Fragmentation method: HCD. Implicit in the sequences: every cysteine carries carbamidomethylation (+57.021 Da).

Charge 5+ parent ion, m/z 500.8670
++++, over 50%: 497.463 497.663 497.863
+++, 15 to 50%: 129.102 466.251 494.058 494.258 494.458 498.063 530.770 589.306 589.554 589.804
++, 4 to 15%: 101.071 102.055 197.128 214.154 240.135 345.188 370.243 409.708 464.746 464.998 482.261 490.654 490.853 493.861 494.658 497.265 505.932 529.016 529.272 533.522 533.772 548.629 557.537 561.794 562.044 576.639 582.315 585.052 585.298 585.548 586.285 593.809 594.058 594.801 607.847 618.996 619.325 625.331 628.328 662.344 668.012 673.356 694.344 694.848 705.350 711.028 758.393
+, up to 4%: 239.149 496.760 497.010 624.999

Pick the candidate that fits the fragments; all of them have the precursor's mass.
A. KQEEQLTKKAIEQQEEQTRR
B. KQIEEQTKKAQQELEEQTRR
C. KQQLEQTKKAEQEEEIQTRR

Answer: B
Ion matches (b and y): 7 for A, 15 for B and 5 for C.

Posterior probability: 0.99
Fragment matches: 101.071 (immonium Q), 102.055 (immonium E), 239.149 (b2-H2O), 240.135 (b2-NH3), 345.188 (y5++), 370.243 (b3), 409.708 (y6++), 466.251 (y7++), 482.261 (b4-NH3), 497.265 (prec-H2O^5), 497.463 (prec-NH3^5), 497.663 (prec-NH3^5 iso1), 497.863 (prec-NH3^5 iso2), 498.063 (prec-NH3^5 iso3), 505.932 (y12+++), 530.770 (y8++), 548.629 (y13+++), 582.315 (y14+++), 586.285 (y9-NH3++), 594.801 (y9++), 624.999 (y15+++), 625.331 (y15+++ iso1), 628.328 (b5), 668.012 (y16+++), 694.344 (y11++), 694.848 (y11++ iso1), 711.028 (y17+++), 758.393 (y12++)